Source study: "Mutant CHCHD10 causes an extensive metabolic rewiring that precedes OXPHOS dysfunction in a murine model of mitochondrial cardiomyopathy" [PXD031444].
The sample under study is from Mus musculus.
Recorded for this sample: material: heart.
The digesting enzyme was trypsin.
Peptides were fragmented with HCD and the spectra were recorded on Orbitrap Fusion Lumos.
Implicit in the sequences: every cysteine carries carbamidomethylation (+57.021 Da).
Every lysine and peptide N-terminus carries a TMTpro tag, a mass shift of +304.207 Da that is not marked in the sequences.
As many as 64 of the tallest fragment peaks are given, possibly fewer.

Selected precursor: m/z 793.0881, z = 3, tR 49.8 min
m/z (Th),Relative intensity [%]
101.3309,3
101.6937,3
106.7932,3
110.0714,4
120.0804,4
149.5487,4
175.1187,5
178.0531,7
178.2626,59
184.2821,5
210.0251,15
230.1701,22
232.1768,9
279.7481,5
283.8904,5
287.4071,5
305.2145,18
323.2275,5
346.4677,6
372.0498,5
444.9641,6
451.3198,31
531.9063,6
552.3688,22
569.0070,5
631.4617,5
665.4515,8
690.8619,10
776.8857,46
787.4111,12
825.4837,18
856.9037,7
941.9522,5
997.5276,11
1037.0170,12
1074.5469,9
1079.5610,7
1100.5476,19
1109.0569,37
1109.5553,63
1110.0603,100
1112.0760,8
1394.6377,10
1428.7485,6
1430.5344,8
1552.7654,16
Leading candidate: GSSQREFNGLGDCLTK
Chance of being right: 0.90
PTMs: only the fixed ones | Formula: C88[13C]14H167N25[15N]4O33S | Error: +3.0 ppm | Matched intensity: 31% | Protein match: ADP/ATP translocase 1 (Slc25a4, P48962) | Residues: 148-163 | Protein's organism: Mus musculus | Observed mass: 2376.242 Da | Residues the ladder does not order: G1-E6, F7-L10, G11-D12
Labelled peaks:
* 120.0804 = imm(F)
* 305.2145 = tag ion
* 451.3198 = y1
* 552.3688 = y2
* 665.4515 = y3
* 690.8619 = b10++
* 776.8857 = b12++
* 787.4111 = p-NH3+++
* 825.4837 = y4
* 856.9037 = b13++
* 997.5276 = y6
* 1428.7485 = y10
* 1552.7654 = b12